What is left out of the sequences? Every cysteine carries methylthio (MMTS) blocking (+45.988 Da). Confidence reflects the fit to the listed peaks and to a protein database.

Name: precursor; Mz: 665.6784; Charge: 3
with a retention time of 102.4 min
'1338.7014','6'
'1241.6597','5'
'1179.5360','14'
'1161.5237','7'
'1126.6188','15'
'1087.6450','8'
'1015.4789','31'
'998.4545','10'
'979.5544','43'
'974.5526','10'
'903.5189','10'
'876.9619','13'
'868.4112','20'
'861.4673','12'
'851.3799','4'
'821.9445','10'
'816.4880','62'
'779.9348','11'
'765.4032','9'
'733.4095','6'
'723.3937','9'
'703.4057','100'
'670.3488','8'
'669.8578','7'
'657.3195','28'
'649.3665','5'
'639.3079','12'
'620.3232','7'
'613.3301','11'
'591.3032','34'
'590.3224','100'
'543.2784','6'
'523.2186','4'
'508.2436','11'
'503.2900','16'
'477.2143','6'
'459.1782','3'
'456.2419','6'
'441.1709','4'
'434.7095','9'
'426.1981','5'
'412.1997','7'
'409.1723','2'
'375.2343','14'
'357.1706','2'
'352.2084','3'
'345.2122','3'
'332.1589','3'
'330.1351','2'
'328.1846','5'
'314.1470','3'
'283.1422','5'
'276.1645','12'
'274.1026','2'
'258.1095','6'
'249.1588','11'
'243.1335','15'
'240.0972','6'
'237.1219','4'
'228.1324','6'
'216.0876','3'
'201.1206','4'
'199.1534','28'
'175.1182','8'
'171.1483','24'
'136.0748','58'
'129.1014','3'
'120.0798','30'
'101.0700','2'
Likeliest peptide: VVEQSNPN[Deamidated]FYLISQVTR (0.95)
PTMs: deamidation on N8 | Elemental formula: C89H139N23O29 | Theoretical neutral mass: 1994.0109 Da | Precursor error: +1.2 ppm | Bond coverage: 14 of 16 | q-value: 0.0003 | Observed mass: 1994.013 Da
Fragment assignments: 101.0700 is immonium Q; 120.0798 is immonium F; 136.0748 is immonium Y; 171.1483 is a(2); 175.1182 is y(1); 201.1206 is internal IS; 228.1324 is internal QV; 240.0972 is internal EQ-H2O; 258.1095 is internal EQ; 276.1645 is y(2); 328.1846 is b(3); 352.2084 is y(6)^2; 375.2343 is y(3); 456.2419 is b(4); 459.1782 is internal EQSN; 503.2900 is y(4); 523.2186 is internal PN[Deamidated]FY; 543.2784 is b(5); 590.3224 is y(5); 639.3079 is b(6)-H2O; 657.3195 is b(6); 669.8578 is y(11)^2; 703.4057 is y(6); 816.4880 is y(7); 851.3799 is b(8)-H2O; 979.5544 is y(8); 998.4545 is b(9)-H2O; 1126.6188 is y(9); 1161.5237 is b(10)-H2O; 1179.5360 is b(10); 1241.6597 is y(10); 1338.7014 is y(11)

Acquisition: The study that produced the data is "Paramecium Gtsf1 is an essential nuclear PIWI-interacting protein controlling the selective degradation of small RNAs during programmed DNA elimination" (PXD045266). Organism: Paramecium triaurelia. The study asks how germline-specific scnRNAs are selected during programmed DNA elimination in Paramecium and identifies Gtsf1 as a Ptiwi09 partner. For the proteomics, 3xFLAG-Ptiwi09-expressing cells and non-transformed control cells near the onset of autogamy were used for anti-FLAG immunoprecipitation. Co-purified proteins were compared by label-free MS: four Ptiwi09 IP replicates against two control IP replicates. Conditions of this sample: strain: 51; material: whole cells; time: about 1.5 h before onset of autogamy; extract: anti-FLAG immunoprecipitation. Enzyme used for proteolysis: trypsin. The mass spectrometer was LTQ Orbitrap Elite.